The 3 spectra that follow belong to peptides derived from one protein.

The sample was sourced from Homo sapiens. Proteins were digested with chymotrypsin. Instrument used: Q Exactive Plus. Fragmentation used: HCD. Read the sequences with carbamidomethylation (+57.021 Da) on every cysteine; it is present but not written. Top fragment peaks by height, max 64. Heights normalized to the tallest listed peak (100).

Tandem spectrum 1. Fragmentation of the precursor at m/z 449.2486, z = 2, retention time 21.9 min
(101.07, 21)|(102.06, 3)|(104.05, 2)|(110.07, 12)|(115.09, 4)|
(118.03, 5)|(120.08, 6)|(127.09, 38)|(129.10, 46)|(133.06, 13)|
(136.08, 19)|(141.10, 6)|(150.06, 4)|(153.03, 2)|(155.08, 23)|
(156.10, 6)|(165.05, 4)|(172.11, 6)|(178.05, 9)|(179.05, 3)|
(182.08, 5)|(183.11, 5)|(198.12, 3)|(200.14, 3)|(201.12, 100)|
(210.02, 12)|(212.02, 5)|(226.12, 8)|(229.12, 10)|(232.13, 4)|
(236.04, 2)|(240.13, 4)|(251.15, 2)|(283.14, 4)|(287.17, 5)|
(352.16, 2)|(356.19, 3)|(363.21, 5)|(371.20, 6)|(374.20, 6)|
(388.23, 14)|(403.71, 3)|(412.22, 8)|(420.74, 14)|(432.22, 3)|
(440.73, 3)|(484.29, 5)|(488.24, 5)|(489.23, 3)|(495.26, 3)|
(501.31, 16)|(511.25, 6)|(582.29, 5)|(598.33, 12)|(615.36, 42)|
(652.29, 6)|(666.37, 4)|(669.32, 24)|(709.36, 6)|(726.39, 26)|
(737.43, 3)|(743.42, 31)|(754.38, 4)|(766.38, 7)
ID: GPQNIRVN
Probability correct: 99%
Peak identities: 615.36 (y5) | 127.09 (a2) | 743.42 (y6) | 726.39 (y6-NH3) | 155.08 (b2) | 101.07 (imm. Q) | 501.31 (y4) | 420.74 (y7 2+) | 388.23 (y3) | 133.06 (y1) | 598.33 (y5-NH3) | 412.22 (y7-NH3 2+) | 371.20 (y3-NH3) | 484.29 (y4-NH3) | 283.14 (b3) | 666.37 (b6) | 232.13 (y2) | 440.73 (prec-NH3 2+) | 356.19 (int QNI)

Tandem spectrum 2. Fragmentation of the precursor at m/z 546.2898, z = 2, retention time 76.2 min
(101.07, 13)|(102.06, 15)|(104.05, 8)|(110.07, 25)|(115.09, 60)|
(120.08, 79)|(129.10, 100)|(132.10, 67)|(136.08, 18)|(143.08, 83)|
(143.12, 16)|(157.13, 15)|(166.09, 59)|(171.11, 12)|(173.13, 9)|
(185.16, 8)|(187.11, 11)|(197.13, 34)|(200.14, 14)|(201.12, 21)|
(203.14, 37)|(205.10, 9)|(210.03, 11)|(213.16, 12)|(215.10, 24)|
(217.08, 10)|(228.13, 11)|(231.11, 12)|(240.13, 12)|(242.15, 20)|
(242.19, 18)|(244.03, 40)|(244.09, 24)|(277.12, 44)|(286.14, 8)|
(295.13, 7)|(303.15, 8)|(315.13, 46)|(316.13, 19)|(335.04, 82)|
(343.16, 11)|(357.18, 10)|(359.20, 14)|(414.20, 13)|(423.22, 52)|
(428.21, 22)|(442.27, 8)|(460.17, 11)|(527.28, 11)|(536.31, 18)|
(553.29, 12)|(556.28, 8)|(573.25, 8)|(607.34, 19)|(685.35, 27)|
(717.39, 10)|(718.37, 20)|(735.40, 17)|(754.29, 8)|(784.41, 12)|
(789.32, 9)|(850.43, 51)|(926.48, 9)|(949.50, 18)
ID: AAVDQALKEF
Probability correct: 99%
Peak identities: 143.08 (b2) | 120.08 (imm. F) | 115.09 (a2) | 166.09 (y1) | 423.22 (y3) | 850.43 (y7) | 315.13 (int DQA) | 277.12 (y2-H2O) | 428.21 (int DQAL) | 718.37 (y6-NH3) | 242.15 (b3) | 607.34 (y5) | 949.50 (y8) | 536.31 (y4) | 735.40 (y6) | 102.06 (imm. E) | 359.20 (y6-H2O 2+) | 101.07 (imm. Q) | 414.20 (int AVDQ) | 343.16 (int VDQ) | 357.18 (b4) | 717.39 (y6-H2O) | 926.48 (b9) | 286.14 (int AVD) | 442.27 (int ALKE) | 556.28 (b6) | 295.13 (y2)

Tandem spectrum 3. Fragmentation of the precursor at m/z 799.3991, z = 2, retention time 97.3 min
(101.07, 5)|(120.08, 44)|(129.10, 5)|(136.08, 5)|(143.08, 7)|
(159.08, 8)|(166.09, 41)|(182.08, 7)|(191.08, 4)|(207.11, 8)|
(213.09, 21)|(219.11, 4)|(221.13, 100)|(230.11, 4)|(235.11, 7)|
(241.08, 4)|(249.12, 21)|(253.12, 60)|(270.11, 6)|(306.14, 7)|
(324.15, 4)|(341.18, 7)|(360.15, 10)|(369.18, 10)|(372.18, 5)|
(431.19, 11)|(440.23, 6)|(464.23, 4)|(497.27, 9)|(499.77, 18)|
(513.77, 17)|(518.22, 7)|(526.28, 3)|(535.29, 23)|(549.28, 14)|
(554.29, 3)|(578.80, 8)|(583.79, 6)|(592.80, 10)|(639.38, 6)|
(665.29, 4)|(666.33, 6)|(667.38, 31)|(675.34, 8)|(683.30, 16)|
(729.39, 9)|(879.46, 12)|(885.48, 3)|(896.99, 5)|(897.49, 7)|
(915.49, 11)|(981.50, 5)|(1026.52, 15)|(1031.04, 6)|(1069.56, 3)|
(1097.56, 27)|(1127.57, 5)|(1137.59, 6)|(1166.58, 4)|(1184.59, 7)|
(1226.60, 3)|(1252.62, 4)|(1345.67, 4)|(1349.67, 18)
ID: TFPN(+0.98)GVKGLPDFASF
Probability correct: 99%
Peak identities: 221.13 (a2) | 253.12 (y2) | 120.08 (imm. F) | 166.09 (y1) | 213.09 (int PN(+0.98)) | 249.12 (b2) | 1349.67 (y13) | 683.30 (y6) | 915.49 (b9) | 431.19 (int PDFA) | 360.15 (int FPN(+0.98)) | 369.18 (int PN(+0.98)GV) | 497.27 (int PN(+0.98)GVK) | 159.08 (int AS) | 675.34 (y13 2+) | 306.14 (y3-H2O) | 235.11 (y2-H2O) | 518.22 (b5) | 897.49 (b9-H2O) | 666.33 (y13-H2O 2+) | 270.11 (int PN(+0.98)G) | 1137.59 (y11) | 981.50 (y9) | 1127.57 (b11) | 1252.62 (y12) | 1345.67 (b13) | 219.11 (int FA) | 324.15 (y3) | 665.29 (y6-H2O) | 554.29 (int PN(+0.98)GVKG)

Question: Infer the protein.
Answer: Peroxisomal 2,4-dienoyl-CoA reductase [(3E)-enoyl-CoA-producing] (DECR2, Q9NUI1).

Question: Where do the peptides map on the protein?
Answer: AAVDQALKEF (95-104), GPQNIRVN (197-204), TFPNGVKGLPDFASF (274-288).

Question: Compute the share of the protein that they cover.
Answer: Coverage 11% (33/292 residues).